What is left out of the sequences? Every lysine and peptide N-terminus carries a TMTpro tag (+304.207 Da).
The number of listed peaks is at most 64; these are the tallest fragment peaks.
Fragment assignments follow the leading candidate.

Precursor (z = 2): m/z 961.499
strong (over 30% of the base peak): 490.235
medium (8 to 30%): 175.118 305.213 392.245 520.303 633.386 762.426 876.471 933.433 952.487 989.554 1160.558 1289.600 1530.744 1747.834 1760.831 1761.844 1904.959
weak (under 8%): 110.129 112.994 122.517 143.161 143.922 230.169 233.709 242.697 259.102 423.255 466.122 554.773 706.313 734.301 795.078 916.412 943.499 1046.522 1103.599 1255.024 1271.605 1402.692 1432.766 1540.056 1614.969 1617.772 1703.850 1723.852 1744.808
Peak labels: 175.118 -> y1, 490.235 -> y5, 706.313 -> y7, 933.433 -> y9, 1046.522 -> y10, 1160.558 -> y11, 1289.600 -> y12, 1402.692 -> y13, 1530.744 -> y14, 392.245 -> b1, 520.303 -> b2, 633.386 -> b3, 762.426 -> b4, 876.471 -> b5, 989.554 -> b6, 1103.599 -> b7, 1432.766 -> b10, 916.412 -> y9-NH3, 952.487 -> prec-H2O++, 259.102 -> GNS internal, 305.213 -> intact tag
Interpretation: SQIENINLTN[Deamidated]GNSGR
Match confidence: 99%
Molecular formula: C72[13C]7H133N23[15N]2O30
Calculated mass: 1920.9826 Da
Backbone bonds with an ion: 10 of 14
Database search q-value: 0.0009
Protein: Leiomodin-2 (Lmod2, Q3UHZ5)
Residues: 172-186
Observed mass: 1920.983 Da
Order not shown by the fragments: T9-N10, G11-G14

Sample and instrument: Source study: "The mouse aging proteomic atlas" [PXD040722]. Source species: Mus musculus. Sample details: strain: C57BL/6J; genotype: wild type; mixed in run: ages 6, 15, 24 and 30 months. The digestion used trypsin. Data were collected on Orbitrap Fusion Lumos.